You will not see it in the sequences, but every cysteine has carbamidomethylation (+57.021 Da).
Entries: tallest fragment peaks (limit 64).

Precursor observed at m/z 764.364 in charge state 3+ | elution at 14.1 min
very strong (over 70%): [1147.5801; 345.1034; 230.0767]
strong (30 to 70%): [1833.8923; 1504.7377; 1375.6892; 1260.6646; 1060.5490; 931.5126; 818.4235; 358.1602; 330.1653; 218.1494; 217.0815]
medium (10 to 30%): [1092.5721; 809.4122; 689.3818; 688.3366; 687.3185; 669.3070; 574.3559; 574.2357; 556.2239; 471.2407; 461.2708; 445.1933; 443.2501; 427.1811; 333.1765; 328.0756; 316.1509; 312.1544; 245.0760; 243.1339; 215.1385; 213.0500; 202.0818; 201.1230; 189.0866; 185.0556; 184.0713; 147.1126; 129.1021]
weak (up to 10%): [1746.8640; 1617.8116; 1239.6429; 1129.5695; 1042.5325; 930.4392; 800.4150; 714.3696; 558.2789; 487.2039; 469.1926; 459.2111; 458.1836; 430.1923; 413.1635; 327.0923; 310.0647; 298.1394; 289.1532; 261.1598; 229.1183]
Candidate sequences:
  NDDISELEDLSELEDLKDAK	0.99
Modified residues: none
Monoisotopic mass: 2290.0700 Da
Cleavages seen: 18 of 19
Measured neutral mass: 2290.070 Da
Fragment ions: 1147.58 = y10; 345.10 = b3; 230.08 = b2; 931.51 = y8; 1833.89 = y16; 1504.74 = y13; 217.08 = int. SE; 358.16 = int. LED; 818.42 = y7; 1260.66 = y11; 1060.55 = y9; 1375.69 = y12; 218.15 = y2; 330.17 = int. ISE; 689.38 = y6; 201.12 = y2-NH3; 574.36 = y5; 461.27 = y4; 213.05 = b2-NH3; 202.08 = a2; 333.18 = y3; 328.08 = b3-NH3; 243.13 = int. EL; 129.10 = y1-H2O; 312.15 = int. ISE-H2O; 809.41 = y14(2+); 215.14 = int. EL-CO; 445.19 = int. DISE; 471.24 = int. LEDL; 147.11 = y1; 316.15 = y3-NH3; 245.08 = int. ED; 189.09 = int. SE-CO; 443.25 = int. ISEL; 487.20 = int. ELED; 229.12 = int. DI; 430.19 = a4; 1042.53 = y9-H2O; 800.42 = y7-H2O; 1746.86 = y15; 1129.57 = y10-H2O; 327.09 = b3-H2O; 458.18 = b4; 459.21 = int. SELE; 1617.81 = y14

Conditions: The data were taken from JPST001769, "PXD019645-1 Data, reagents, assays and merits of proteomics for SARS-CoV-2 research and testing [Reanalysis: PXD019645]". Digestion enzyme: trypsin. The mass spectrometer used for acquisition was Orbitrap Fusion Lumos.